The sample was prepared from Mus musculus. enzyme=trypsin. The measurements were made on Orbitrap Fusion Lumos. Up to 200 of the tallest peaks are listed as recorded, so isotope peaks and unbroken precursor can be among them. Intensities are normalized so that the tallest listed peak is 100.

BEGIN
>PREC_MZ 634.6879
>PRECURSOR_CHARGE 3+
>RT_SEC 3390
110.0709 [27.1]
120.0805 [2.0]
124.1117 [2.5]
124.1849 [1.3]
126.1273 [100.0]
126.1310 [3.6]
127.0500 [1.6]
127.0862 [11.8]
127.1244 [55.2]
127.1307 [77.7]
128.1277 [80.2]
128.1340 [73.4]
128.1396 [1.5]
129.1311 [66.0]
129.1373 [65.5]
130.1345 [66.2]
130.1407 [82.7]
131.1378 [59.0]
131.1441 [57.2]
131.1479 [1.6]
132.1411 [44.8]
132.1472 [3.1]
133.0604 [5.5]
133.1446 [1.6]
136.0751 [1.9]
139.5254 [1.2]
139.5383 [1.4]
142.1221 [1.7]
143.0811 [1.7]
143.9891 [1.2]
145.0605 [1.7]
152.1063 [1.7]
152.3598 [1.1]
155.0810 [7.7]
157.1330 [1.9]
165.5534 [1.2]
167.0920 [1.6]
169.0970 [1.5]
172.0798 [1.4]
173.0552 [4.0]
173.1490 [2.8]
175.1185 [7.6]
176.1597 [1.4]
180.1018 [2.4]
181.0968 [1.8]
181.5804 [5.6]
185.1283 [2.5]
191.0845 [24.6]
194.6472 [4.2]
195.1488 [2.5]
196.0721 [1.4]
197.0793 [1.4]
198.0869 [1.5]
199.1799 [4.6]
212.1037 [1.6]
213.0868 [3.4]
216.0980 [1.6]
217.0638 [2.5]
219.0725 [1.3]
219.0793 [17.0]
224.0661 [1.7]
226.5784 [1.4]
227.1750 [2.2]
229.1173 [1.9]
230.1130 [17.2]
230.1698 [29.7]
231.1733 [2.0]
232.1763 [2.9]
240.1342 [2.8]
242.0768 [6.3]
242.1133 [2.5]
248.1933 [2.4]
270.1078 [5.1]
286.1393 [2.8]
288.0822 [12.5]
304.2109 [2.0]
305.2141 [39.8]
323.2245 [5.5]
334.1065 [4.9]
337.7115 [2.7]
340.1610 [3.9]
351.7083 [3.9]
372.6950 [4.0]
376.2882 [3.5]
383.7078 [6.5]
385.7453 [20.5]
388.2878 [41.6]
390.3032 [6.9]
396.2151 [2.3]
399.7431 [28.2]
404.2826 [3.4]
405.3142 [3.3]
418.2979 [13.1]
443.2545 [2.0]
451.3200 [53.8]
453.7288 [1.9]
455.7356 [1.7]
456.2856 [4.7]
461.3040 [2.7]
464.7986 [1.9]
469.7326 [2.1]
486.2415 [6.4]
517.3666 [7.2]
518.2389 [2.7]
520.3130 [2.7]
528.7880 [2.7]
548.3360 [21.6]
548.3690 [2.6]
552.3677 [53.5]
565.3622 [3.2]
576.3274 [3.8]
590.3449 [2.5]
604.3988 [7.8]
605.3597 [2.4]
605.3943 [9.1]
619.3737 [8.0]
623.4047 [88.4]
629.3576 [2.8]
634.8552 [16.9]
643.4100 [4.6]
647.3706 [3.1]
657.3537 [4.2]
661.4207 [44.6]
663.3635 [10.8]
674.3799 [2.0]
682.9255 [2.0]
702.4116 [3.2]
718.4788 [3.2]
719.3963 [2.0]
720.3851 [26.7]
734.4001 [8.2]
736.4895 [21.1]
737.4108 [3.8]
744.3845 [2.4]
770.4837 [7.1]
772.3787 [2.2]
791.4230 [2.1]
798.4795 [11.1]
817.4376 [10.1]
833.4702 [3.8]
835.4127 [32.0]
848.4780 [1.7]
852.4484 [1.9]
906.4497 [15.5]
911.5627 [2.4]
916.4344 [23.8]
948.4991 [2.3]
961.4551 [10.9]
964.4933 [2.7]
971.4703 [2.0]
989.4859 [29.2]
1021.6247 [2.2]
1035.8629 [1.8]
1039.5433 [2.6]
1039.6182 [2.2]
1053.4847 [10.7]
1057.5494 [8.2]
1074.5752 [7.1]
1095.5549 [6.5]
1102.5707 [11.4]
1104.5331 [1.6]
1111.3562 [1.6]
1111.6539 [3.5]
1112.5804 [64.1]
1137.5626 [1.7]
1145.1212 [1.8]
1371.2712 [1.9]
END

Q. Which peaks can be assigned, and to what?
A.
y1 451.3200
y2 552.3677
y3 623.4047
y4 736.4895
y7 1021.6247
b2 219.0793
b3 334.1065
b4^2+ 383.7078
b6^2+ 469.7326
b7 1053.4847
y3-18 605.3943
y4-18 718.4788
b2-64 155.0810
b3-64 270.1078
b4-64 702.4116
b5-64 817.4376
b7-64 989.4859
b7-18^2+ 518.2389
b8-64 1102.5707
a2 191.0845
internal-GDL 286.1393
internal-DGD 288.0822
internal-K[TMTpro]DG 605.3597
internal-ADK[TMTpro] 619.3737
internal-DK[TMTpro]D 663.3635
internal-DK[TMTpro]DG 720.3851
internal-ADK[TMTpro]D 734.4001
intact tag 305.2141
reporter ion 126.1273
reporter ion 126.1310
reporter ion 127.1244
reporter ion 127.1307
reporter ion 128.1277
reporter ion 128.1340
reporter ion 128.1396
reporter ion 129.1311
reporter ion 129.1373
reporter ion 130.1345
reporter ion 130.1407
reporter ion 131.1378
reporter ion 131.1441
reporter ion 131.1479
reporter ion 132.1411
reporter ion 132.1472
reporter ion 133.1446

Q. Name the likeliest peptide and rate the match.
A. M[Oxidation]ADK[TMTpro]DGDLIATK[TMTpro] (high)

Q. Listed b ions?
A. b2, b3, b4, b6 and b7.

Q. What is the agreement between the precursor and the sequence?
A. A theoretical m/z of 634.6881 puts the error at -0.3 ppm.